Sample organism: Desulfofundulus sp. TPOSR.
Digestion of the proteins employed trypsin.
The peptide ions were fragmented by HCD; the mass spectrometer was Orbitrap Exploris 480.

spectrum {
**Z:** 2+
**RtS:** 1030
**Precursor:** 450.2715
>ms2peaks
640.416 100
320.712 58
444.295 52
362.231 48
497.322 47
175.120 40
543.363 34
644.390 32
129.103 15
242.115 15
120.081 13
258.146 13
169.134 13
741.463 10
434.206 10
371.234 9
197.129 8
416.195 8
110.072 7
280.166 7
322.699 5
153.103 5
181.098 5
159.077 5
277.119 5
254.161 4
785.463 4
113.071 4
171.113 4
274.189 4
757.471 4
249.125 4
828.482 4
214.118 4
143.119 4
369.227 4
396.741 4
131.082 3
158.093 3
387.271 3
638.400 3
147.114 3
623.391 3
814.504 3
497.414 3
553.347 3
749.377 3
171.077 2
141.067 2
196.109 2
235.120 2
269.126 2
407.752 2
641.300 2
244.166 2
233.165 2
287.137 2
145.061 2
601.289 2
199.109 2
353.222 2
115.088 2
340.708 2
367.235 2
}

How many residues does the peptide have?
It has 9 residues.

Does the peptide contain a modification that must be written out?
No, nothing to report.

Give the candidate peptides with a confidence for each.
ASTPVGIVR
Match confidence: 99%
Also possible: -

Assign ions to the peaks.
y1 = 175.120, y2 = 274.189, y3 = 387.271, y4 = 444.295, y5 = 543.363, y6 = 640.416, y6^2+ = 320.712, y7 = 741.463, y7^2+ = 371.234, b2 = 159.077, y1-NH3 = 158.093, y6-NH3 = 623.391, y7-H2O^2+ = 362.231, b2-H2O = 141.067, b3-H2O = 242.115, a2 = 131.082, internal GI-CO = 143.119, internal PV-CO = 169.134, internal GI = 171.113, internal TP-H2O = 181.098, internal PV = 197.129, internal TP = 199.109, internal PVGI = 367.235
Probably co-isolated: SGLFPRPK (2+, m/z 451.27): b2 = 145.061, y1 = 147.114, y2 = 244.166, b3 = 258.146, y4 = 497.322, y5 = 644.390, y6 = 757.471